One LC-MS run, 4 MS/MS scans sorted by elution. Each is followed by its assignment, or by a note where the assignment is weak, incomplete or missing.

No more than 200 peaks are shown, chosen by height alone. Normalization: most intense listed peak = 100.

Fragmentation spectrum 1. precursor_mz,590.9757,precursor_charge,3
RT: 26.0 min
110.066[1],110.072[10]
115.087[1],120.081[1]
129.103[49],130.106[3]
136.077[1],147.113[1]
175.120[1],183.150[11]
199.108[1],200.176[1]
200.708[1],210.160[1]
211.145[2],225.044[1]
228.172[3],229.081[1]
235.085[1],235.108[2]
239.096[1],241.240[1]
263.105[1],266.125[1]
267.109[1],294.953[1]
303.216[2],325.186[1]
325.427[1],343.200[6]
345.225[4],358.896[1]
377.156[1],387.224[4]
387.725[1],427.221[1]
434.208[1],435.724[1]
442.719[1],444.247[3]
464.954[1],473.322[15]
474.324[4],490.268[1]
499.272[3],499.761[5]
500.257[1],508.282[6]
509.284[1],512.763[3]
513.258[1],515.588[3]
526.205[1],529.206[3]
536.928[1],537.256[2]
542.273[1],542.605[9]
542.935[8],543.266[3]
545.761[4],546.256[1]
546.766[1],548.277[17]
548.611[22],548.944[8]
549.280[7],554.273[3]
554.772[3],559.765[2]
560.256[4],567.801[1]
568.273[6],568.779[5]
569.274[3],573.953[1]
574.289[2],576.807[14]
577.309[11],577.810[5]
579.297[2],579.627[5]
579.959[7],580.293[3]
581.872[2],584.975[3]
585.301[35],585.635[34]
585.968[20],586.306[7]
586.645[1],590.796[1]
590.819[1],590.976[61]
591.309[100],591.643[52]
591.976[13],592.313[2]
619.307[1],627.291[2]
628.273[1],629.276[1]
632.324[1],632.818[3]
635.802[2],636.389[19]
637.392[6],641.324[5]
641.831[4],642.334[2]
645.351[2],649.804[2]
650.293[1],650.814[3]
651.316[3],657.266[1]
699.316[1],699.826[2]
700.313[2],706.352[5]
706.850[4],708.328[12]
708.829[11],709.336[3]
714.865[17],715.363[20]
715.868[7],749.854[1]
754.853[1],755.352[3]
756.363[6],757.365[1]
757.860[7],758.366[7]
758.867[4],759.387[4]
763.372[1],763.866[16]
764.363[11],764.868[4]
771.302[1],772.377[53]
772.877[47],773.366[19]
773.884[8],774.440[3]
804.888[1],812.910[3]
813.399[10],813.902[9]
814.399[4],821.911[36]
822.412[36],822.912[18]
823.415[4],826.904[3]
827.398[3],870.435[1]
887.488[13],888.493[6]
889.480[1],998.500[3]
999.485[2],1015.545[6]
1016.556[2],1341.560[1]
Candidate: no peptide assigned

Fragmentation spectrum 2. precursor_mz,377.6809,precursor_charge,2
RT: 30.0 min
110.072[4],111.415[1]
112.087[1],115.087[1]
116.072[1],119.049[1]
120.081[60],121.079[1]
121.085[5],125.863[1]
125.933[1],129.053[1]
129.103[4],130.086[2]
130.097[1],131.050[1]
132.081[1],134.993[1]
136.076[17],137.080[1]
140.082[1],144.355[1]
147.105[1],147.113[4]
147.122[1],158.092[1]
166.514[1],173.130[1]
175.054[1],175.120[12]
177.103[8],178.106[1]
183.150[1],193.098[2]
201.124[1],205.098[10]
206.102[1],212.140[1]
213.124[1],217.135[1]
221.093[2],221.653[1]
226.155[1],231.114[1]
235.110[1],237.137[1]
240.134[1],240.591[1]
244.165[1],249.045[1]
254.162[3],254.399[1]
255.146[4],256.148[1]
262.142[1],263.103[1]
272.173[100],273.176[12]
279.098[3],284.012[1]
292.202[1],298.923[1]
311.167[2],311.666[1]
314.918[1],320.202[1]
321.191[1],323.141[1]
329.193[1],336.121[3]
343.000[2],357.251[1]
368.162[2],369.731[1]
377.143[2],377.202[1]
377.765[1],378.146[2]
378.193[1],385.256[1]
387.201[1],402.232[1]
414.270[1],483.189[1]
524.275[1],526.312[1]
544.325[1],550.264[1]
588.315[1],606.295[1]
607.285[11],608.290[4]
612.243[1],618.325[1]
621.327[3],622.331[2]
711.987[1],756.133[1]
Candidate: FGYDPR
Conf.: confident, 98%
Other contenders: none found
Annotated peaks:
272.173 y2+
120.081 F immonium
136.076 Y immonium
175.120 y1+
273.176 y2+ isotope
607.285 y5+
205.098 b2+
177.103 a2+
121.085 F immonium isotope
608.290 y5+ isotope
255.146 y2-NH3+
254.162 y2-H2O+
336.121 internal GYD
279.098 internal YD
368.162 b3+
221.093 internal GY
193.098 internal GY-CO
483.189 b4+
550.264 y4+
206.102 b2+ isotope
158.092 y1-NH3+
387.201 y3+
112.087 R-NH3 immonium
256.148 y2-NH3+ isotope
137.080 Y immonium isotope
178.106 a2+ isotope

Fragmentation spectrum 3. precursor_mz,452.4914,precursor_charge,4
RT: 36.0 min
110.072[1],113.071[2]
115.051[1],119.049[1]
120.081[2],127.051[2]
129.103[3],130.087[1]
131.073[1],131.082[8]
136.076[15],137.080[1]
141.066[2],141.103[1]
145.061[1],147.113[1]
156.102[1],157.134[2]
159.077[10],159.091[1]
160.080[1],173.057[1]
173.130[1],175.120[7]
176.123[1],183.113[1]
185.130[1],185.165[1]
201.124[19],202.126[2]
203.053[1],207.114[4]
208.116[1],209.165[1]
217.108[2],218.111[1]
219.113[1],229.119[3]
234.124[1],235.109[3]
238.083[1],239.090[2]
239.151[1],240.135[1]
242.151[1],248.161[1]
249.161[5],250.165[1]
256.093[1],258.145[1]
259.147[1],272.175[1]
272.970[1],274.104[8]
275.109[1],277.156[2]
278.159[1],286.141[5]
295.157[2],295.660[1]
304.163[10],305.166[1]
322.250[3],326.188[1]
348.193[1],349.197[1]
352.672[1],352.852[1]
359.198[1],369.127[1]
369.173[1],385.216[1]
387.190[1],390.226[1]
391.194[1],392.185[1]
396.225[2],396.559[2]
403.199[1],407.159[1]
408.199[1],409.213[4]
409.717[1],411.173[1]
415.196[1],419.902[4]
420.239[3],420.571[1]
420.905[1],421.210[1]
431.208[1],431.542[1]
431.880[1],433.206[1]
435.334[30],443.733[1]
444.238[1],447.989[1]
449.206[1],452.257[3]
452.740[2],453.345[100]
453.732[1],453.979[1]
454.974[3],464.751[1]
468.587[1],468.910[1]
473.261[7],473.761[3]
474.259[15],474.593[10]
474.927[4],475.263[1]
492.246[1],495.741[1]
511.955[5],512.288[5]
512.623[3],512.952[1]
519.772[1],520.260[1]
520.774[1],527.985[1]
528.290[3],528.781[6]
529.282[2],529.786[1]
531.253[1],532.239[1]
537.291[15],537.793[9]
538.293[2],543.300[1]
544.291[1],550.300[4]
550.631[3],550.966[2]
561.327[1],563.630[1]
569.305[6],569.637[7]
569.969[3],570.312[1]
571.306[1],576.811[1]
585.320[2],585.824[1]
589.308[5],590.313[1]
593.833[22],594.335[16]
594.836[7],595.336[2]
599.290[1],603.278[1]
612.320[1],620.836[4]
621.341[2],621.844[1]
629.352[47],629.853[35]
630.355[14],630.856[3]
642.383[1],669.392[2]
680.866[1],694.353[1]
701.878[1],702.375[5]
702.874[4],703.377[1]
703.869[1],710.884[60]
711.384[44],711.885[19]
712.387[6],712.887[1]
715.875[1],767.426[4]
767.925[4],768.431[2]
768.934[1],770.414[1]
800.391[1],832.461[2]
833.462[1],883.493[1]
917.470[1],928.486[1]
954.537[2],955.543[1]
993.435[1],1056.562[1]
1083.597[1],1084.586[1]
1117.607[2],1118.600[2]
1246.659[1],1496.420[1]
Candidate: TGDIYAIQKLDREER
Conf.: confident, 99%
Other contenders: none found
Annotated peaks:
710.884 y11++
629.352 y10++
711.384 y11++ isotope
629.853 y10++ isotope
593.833 y9++
711.885 y11++ 2nd isotope
201.124 internal DI-CO
594.335 y9++ isotope
136.076 Y immonium
474.259 y11+++
537.291 y8++
630.355 y10++ 2nd isotope
159.077 b2+
304.163 y2+
474.593 y11+++ isotope
537.793 y8++ isotope
274.104 b3+
131.082 a2+
594.836 y9++ 2nd isotope
175.120 y1+
473.261 y7++
569.637 y14+++ isotope
569.305 y14+++
528.781 y8-NH3++
712.387 y11++ 3rd isotope
511.955 y12+++
286.141 internal GDI
249.161 internal IY-CO
589.308 y4+
512.288 y12+++ isotope
702.375 y11-NH3++
550.300 y13+++
767.426 y12++
419.902 y10+++
767.925 y12++ isotope
474.927 y11+++ 2nd isotope
702.874 y11-NH3++ isotope
620.836 y10-NH3++
409.213 y6++
207.114 internal YA-CO
229.119 internal DI
630.856 y10++ 3rd isotope
420.239 y10+++ isotope
473.761 y7++ isotope
235.109 internal YA
550.631 y13+++ isotope
528.290 y8-H2O++
569.969 y14+++ 2nd isotope
512.623 y12+++ 2nd isotope
295.157 y4++
277.156 internal IY
529.282 y8-NH3++ isotope
768.431 y12++ 2nd isotope
538.293 y8++ 2nd isotope
585.320 y9-NH3++
396.225 y9+++
202.126 internal DI-CO isotope
550.966 y13+++ 2nd isotope
141.066 b2-H2O+
157.134 internal AI-CO
621.341 y10-NH3++ isotope
396.559 y9+++ isotope
595.336 y9++ 3rd isotope
217.108 y3++
475.263 y11+++ 3rd isotope
392.185 internal DIY
173.057 internal GD
305.166 y2+ isotope
352.672 y5++
590.313 y4+ isotope
433.206 y3+
409.717 y6++ isotope
621.844 y10-NH3++ 2nd isotope
256.093 b3-H2O+
420.571 y10+++ 2nd isotope
137.080 Y immonium isotope
415.196 y3-H2O+
348.193 internal IYA
145.061 internal GD-CO
585.824 y9-NH3++ isotope
447.989 p-H2O++++
928.486 y7-NH3+
603.278 b6-H2O+
275.109 b3+ isotope
703.377 y11-NH3++ 2nd isotope
532.239 b5-H2O+
701.878 y11-H2O++
464.751 y7-NH3++
387.190 b4+
160.080 b2+ isotope
768.934 y12++ 3rd isotope
800.391 y6-NH3+
449.206 internal GDIY
529.786 y8-NH3++ 2nd isotope
420.905 y10+++ 3rd isotope
185.130 internal AI
295.660 y4++ isotope
208.116 internal YA-CO isotope
250.165 internal IY-CO isotope
278.159 internal IY isotope
176.123 y1+ isotope
242.151 internal IQ

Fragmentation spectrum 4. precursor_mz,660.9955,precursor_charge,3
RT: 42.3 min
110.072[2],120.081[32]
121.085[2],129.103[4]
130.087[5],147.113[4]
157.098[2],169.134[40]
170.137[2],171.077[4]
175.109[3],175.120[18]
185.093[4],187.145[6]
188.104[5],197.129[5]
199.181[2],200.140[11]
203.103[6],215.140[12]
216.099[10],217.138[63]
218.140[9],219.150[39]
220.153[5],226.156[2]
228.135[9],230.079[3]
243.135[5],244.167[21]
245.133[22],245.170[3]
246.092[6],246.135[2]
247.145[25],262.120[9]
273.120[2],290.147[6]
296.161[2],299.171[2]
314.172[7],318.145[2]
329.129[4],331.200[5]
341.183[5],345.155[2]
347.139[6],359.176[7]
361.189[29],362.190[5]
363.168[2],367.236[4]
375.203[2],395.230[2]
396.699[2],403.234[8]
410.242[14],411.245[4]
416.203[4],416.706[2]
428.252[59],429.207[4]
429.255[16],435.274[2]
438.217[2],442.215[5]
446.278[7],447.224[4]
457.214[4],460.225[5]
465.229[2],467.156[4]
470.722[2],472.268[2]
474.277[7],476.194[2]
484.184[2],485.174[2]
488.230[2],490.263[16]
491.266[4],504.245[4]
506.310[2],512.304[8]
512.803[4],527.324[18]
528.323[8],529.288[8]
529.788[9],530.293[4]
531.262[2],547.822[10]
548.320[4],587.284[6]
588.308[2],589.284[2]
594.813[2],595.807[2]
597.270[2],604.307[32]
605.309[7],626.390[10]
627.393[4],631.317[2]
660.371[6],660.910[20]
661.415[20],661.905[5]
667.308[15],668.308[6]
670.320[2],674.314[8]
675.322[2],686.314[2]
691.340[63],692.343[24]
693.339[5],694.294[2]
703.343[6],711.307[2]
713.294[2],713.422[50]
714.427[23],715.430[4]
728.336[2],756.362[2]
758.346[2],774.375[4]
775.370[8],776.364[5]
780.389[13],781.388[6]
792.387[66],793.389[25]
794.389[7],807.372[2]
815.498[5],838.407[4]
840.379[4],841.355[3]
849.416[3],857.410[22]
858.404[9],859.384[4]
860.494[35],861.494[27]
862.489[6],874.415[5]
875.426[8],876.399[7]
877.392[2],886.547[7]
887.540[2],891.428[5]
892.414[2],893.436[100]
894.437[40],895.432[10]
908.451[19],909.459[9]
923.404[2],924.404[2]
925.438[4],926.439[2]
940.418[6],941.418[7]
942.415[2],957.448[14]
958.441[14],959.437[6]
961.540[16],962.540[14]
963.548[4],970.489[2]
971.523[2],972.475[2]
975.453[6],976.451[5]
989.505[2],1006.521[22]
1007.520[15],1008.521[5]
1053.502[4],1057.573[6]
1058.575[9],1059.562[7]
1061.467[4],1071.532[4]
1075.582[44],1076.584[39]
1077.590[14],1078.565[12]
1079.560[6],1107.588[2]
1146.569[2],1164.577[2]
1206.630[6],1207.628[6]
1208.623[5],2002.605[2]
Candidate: VFNINDNGTITTSNSLDR
Conf.: confident, 99%
Other contenders: none found
Annotated peaks:
893.436 y8+
792.387 y7+
691.340 y6+
894.437 y8+ isotope
219.150 a2+
120.081 F immonium
604.307 y5+
361.189 b3+
793.389 y7+ isotope
247.145 b2+
692.343 y6+ isotope
1006.521 y9+
175.120 y1+
490.263 y4+
1007.520 y9+ isotope
957.448 b9-H2O+
215.140 internal TI
200.140 internal NI-CO
262.120 internal FN
228.135 internal NI
875.426 y8-H2O+
674.314 y6-NH3+
403.234 y3+
446.278 a4+
605.309 y5+ isotope
794.389 y7+ 2nd isotope
474.277 b4+
975.453 b9+
290.147 y2+
203.103 internal TT
187.145 internal TI-CO
587.284 y5-NH3+
703.343 b6+
220.153 a2+ isotope
362.190 b3+ isotope
197.129 internal TI-H2O
874.415 b8+
976.451 b9+ isotope
1008.521 y9+ 2nd isotope
185.093 internal TT-H2O
774.375 y7-H2O+
491.266 y4+ isotope
447.224 y8++
230.079 internal ND
175.109 internal TT-CO
675.322 y6-NH3+ isotope
375.203 internal FNI
121.085 F immonium isotope
396.699 y7++
438.217 y8-H2O++
686.314 b6-NH3+
1146.569 y11-H2O+
273.120 y2-NH3+

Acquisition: The sample material stems from Homo sapiens. Protein cleavage by trypsin. Method used for fragmentation: HCD.